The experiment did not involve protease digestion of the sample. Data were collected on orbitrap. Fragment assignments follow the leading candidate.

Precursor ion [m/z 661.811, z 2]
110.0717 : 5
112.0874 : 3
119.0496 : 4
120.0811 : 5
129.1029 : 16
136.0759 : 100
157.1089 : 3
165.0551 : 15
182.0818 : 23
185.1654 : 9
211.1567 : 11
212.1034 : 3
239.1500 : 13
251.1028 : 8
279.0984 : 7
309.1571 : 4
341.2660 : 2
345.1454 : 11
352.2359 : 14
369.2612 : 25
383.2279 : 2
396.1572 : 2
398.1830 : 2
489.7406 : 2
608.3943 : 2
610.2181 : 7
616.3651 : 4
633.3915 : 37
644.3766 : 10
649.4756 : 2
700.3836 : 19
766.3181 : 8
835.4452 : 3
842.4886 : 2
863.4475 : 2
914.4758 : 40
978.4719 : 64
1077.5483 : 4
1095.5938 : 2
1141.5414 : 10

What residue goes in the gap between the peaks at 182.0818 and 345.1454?
The gap is 163.0636, which matches tyrosine (Y), residue mass 163.0633.

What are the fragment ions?
112.0874 → imm(R-NH3)
136.0759 → imm(Y)
182.0818 → y1
185.1654 → a2
251.1028 → internal YD-CO
279.0984 → internal YD
341.2660 → a3
345.1454 → y2
352.2359 → b3-NH3
369.2612 → b3
489.7406 → b8^2
610.2181 → internal PSM(+15.99)YD
700.3836 → b6
863.4475 → b7
914.4758 → b8-CH4SO
978.4719 → b8
1141.5414 → b9

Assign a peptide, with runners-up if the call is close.
LVRPSM(+15.99)YDYY
P(correct): 0.99